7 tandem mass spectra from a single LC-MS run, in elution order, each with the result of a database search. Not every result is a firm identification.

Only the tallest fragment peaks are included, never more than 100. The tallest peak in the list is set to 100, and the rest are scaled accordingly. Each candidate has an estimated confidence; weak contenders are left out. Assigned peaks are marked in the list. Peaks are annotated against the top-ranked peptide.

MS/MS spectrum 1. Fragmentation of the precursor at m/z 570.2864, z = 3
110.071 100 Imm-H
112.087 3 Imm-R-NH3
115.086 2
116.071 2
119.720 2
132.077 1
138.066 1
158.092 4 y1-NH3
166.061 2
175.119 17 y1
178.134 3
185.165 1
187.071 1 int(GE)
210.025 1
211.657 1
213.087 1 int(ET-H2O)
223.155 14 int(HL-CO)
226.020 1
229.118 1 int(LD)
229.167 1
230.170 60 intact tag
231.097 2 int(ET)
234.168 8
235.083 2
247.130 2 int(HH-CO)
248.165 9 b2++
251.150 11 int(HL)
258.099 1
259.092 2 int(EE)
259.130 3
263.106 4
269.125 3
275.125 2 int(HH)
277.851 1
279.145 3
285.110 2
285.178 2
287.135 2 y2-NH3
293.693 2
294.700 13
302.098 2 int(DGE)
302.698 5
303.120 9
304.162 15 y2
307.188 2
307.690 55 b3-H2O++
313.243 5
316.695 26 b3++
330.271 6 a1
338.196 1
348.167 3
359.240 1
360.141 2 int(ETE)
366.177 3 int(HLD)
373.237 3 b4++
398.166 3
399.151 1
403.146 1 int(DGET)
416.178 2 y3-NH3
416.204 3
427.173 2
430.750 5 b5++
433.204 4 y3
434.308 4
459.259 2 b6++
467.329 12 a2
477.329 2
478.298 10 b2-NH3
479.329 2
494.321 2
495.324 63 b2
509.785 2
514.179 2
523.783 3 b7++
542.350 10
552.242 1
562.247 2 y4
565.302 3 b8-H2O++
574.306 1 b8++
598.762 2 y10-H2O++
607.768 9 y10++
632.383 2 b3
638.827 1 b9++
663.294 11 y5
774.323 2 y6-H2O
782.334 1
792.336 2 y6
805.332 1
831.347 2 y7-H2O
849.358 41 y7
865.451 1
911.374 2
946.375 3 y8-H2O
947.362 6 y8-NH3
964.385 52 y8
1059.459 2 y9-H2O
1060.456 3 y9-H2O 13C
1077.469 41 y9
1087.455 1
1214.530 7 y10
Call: (+229.16)-KHHLDGETEEER (65%); K(+229.16)HHLDGETEEER (35%)
These differ only in where the modification sits.
Measured neutral mass: 1707.837 Da

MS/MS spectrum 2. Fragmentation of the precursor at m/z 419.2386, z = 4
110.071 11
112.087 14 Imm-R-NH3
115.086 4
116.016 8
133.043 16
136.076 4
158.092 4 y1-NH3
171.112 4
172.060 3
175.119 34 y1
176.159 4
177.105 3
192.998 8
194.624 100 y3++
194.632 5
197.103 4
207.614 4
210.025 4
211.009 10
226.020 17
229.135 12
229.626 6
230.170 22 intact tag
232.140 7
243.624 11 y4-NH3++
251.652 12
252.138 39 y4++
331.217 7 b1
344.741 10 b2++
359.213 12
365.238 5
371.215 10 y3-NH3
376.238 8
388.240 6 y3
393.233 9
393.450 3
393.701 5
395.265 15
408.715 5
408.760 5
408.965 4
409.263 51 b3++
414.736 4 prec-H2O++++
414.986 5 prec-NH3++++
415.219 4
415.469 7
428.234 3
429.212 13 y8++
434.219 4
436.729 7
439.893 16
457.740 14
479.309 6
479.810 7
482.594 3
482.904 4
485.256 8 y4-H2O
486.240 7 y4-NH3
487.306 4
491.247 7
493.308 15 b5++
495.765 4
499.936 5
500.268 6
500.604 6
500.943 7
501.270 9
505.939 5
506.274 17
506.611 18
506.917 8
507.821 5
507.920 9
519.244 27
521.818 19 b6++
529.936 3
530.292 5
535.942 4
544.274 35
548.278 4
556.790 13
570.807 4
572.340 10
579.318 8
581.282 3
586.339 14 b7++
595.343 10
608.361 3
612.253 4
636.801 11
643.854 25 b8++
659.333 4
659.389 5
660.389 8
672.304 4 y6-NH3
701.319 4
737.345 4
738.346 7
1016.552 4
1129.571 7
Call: (+229.16)-TK(+229.16)EPAGEN(+0.98)GRR (99%)
Precursor mass error: -0.6 ppm
Measured neutral mass: 1672.925 Da

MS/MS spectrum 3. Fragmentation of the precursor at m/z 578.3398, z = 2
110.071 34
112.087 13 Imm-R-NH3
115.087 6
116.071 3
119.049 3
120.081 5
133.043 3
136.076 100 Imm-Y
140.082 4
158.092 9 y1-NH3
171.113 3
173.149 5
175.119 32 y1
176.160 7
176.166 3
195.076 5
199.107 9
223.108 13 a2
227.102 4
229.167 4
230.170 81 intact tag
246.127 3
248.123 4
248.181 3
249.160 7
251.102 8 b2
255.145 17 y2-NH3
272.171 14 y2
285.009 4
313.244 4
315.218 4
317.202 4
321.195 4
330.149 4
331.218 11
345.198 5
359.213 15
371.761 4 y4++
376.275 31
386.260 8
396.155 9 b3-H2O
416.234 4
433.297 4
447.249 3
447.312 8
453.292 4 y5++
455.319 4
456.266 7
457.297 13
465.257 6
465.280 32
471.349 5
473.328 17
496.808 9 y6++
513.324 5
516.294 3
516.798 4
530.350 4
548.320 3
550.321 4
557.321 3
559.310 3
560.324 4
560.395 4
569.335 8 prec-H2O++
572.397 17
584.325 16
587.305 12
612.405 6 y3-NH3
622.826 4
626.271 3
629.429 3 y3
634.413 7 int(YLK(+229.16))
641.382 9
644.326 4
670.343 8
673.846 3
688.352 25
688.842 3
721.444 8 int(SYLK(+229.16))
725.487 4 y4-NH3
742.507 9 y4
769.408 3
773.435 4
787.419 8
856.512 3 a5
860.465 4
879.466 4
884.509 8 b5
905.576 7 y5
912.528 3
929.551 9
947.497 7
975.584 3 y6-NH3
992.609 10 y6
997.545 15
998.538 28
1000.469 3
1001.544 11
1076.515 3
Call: YSYLK(+229.16)PR (99%)
Precursor mass error: -0.0 ppm
Measured neutral mass: 1154.665 Da

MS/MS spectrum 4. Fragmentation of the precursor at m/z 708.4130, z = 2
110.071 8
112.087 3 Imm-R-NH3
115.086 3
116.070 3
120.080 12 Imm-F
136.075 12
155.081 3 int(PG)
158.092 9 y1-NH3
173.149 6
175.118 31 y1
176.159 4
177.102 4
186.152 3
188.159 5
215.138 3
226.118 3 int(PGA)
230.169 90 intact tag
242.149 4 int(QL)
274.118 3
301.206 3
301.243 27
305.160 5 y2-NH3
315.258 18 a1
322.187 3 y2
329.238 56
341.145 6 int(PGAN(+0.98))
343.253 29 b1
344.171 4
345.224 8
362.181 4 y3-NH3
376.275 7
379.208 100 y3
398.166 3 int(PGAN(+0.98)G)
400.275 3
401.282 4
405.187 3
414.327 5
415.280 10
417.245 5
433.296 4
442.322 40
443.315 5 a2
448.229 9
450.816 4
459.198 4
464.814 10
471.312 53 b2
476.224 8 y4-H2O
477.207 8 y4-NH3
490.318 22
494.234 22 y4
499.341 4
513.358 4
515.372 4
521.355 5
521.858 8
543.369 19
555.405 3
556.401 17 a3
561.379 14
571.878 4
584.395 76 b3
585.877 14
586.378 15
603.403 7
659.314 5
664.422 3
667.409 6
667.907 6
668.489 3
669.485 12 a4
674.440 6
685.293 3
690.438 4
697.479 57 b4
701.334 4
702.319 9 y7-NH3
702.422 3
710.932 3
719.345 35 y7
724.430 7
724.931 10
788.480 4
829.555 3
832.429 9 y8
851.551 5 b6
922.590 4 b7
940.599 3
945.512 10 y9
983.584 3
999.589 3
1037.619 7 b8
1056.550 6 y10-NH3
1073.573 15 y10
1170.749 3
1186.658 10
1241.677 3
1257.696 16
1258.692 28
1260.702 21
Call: (+229.16)-LQLIPGAN(+0.98)GFR (99%)
Precursor mass error: -1.5 ppm
Measured neutral mass: 1414.811 Da

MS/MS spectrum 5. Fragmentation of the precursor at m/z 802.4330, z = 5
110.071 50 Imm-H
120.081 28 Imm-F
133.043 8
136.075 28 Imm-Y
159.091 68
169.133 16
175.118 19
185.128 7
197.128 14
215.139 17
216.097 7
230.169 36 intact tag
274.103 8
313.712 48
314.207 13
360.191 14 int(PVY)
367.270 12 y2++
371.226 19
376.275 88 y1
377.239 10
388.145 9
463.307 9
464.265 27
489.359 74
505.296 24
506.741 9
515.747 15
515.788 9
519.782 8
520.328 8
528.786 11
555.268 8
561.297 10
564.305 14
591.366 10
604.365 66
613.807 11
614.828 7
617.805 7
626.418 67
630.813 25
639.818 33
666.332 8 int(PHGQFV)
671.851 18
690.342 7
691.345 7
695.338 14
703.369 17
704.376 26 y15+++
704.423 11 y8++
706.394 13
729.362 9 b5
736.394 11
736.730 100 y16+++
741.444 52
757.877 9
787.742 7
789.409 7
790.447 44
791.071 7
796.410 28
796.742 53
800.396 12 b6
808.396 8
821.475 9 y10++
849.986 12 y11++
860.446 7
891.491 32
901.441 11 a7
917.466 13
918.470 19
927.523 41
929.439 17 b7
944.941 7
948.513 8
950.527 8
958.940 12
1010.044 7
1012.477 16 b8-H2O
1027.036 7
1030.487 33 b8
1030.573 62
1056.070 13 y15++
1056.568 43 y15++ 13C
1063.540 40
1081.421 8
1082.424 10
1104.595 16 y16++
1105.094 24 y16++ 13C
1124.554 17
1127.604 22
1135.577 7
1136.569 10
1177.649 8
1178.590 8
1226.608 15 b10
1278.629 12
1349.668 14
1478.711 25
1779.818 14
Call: (+229.16)-SPEEGAETPVYLALLPPDAEGPHGQFVQDK(+229.16)K(+229.16) isolated at M+1 (90%)
Measured neutral mass: 4007.129 Da (M+1 peak)

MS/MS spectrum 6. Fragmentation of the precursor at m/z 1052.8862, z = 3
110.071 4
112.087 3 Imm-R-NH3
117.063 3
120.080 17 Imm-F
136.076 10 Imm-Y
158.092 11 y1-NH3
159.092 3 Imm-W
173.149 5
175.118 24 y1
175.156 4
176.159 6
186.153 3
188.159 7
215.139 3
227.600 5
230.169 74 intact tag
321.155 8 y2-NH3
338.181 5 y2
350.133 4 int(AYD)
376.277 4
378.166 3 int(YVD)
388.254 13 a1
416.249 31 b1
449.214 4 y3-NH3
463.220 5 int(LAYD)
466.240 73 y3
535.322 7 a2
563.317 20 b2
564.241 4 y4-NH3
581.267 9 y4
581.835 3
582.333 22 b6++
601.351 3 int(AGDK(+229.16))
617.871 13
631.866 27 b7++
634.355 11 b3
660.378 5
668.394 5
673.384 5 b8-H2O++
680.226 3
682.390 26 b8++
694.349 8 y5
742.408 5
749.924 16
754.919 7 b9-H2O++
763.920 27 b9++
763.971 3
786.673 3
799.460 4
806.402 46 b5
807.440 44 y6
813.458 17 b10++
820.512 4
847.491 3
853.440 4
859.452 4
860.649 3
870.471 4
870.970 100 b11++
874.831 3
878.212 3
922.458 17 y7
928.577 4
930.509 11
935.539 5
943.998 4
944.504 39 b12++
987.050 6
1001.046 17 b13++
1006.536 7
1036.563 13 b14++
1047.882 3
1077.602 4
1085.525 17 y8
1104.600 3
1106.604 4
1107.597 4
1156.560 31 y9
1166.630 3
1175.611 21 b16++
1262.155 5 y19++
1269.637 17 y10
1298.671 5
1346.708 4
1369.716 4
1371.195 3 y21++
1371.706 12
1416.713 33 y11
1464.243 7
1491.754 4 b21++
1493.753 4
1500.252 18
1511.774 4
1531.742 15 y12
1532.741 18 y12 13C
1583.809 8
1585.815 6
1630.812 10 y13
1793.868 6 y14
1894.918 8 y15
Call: (+229.16)-WFAGDK(+229.16)VTYVDFLAYDILDQYR (99%)
Precursor mass error: -0.2 ppm
Measured neutral mass: 3155.637 Da
Termini: one end was not made by the enzyme

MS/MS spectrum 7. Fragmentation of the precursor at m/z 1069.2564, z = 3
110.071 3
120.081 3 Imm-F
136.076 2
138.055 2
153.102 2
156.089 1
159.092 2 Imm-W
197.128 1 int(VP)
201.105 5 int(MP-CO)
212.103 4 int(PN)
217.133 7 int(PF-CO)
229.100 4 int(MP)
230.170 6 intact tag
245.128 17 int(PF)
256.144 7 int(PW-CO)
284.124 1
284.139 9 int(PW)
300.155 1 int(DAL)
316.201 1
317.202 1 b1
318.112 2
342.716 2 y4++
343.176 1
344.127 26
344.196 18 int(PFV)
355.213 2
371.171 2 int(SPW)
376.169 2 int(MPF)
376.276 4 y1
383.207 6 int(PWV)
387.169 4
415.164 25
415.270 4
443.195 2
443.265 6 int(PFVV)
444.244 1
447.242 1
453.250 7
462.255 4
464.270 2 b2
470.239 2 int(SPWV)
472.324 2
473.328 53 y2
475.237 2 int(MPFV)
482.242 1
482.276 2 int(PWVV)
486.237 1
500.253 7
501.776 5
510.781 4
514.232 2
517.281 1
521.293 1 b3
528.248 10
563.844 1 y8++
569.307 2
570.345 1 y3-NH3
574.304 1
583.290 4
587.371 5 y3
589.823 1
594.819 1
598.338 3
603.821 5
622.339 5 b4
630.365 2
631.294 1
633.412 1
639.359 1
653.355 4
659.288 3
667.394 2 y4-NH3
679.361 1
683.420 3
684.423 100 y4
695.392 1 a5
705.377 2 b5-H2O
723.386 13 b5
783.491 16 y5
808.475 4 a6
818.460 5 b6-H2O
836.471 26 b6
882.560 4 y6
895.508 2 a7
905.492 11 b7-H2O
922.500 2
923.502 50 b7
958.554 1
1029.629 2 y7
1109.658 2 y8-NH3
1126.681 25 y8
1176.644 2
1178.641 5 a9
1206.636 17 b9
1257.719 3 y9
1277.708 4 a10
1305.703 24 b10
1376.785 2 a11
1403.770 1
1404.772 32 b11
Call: (+229.16)-SFGTTISPWVVPM(+15.99)DALMPFVVPNPK(+229.16) isolated at M+1 (80%); (+229.16)-SFGTTISPWVVPMDALM(+15.99)PFVVPNPK(+229.16) isolated at M+1 (10%)
These differ only in where the modification sits.
Measured neutral mass: 3204.747 Da (M+1 peak)

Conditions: Species: Mus musculus. The protease here was trypsin. Instrument used: Orbitrap Exploris 240. Fragmentation used: HCD.